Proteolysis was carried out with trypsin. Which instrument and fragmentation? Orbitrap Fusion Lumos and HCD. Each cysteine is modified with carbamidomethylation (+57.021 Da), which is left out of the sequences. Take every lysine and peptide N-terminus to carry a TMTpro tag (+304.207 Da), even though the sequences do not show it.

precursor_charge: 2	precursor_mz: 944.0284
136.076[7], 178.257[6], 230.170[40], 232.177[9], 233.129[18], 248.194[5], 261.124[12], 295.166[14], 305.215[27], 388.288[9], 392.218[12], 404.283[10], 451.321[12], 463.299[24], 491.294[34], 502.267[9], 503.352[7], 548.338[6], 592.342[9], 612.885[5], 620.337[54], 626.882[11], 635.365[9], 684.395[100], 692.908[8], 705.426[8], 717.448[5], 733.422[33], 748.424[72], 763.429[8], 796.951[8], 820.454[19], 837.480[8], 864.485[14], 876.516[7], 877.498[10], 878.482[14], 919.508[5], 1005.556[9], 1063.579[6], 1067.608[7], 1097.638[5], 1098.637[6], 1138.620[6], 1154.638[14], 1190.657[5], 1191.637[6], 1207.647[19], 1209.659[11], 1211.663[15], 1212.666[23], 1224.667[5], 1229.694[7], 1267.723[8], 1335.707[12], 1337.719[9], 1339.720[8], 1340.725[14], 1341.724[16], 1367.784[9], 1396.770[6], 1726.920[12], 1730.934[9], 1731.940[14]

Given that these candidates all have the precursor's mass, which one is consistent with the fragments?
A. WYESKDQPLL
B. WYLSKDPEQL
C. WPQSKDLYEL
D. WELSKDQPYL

Chosen: D (WELSKDQPYL). Counting the matched b and y ions gives 3 for A, 3 for B, 3 for C and 16 for D.

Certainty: high, 99%
Explained peaks: [(684.395, "b(6)(2+)"), (748.424, "b(7)(2+)"), (620.337, "b(2)"), (491.294, "b(1)"), (733.422, "b(3)"), (305.215, "tag ion"), (463.299, "a(1)"), (820.454, "b(4)"), (233.129, "internal PY-CO"), (295.166, "y(2)"), (878.482, "b(9)(2+)"), (1154.638, "y(7)"), (261.124, "internal PY"), (392.218, "y(3)"), (626.882, "b(5)(2+)"), (635.365, "internal SKD"), (502.267, "y(4)-H2O"), (1367.784, "b(6)"), (592.342, "a(2)"), (763.429, "internal SKDQ"), (796.951, "b(8)(2+)"), (705.426, "a(3)"), (1267.723, "y(8)"), (1067.608, "y(6)"), (136.076, "imm. Y"), (548.338, "internal KD"), (1396.770, "y(9)")]